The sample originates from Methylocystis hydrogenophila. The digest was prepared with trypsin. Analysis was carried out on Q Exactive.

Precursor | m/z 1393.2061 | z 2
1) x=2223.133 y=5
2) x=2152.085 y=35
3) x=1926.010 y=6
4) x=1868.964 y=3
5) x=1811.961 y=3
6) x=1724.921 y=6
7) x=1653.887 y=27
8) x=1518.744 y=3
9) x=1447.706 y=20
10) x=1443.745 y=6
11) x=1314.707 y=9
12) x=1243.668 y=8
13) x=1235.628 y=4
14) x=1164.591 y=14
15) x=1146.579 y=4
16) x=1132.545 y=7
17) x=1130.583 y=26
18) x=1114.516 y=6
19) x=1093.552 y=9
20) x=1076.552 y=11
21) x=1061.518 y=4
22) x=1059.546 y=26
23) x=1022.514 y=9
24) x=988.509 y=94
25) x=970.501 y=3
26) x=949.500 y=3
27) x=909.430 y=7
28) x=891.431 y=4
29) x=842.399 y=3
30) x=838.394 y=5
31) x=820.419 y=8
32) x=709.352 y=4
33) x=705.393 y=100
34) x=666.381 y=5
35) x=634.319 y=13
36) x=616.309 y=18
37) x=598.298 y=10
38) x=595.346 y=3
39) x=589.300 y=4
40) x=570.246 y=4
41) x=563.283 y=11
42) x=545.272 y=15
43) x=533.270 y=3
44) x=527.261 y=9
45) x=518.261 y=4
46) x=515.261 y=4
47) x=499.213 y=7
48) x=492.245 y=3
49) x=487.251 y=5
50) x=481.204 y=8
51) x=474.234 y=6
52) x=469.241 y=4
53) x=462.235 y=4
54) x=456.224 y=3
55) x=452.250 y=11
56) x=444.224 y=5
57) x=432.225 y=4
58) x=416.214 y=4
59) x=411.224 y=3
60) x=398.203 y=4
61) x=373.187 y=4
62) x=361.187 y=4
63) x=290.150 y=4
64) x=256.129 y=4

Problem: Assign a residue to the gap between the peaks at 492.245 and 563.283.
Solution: Gap of 71.038 observed, consistent with residue mass 71.037 for alanine (A).

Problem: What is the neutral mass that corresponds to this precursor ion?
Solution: Subtract 1.00728 from the m/z and multiply the result by 2: 2784.398 Da.

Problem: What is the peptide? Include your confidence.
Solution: TTAFAAAPEGGSAPIEAIAAPADPGVSAFK
Probability: 0.99

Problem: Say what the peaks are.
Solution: b3-H2O at 256.129, internal AFA at 290.150, internal AFAA at 361.187, internal APIE at 411.224, y4 at 452.250, b5-H2O at 474.234, b5 at 492.245, internal PEGGSA at 499.213, b6-H2O at 545.272, b6 at 563.283, internal PIEAIA at 595.346, b7-H2O at 616.309, b7 at 634.319, y7 at 705.393, y8 at 820.419, b9-H2O at 842.399, y10-H2O at 970.501, y10 at 988.509, y11 at 1059.546, y23²⁺ at 1076.552, b13-H2O at 1114.516, y12 at 1130.583, y13 at 1243.668, y14 at 1314.707, y15 at 1443.745, y17 at 1653.887, y18 at 1724.921, y19 at 1811.961, y20 at 1868.964, y21 at 1926.010, y23 at 2152.085, y24 at 2223.133

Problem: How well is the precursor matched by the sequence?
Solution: We calculate m/z 1393.2058, so the error is +0.2 ppm.

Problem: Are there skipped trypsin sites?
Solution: There are none.

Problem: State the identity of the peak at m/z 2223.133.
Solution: m/z 2223.133 = y24; the last 24 residues (APEGGSAPIEAIAAPADPGVSAFK), charge 1+.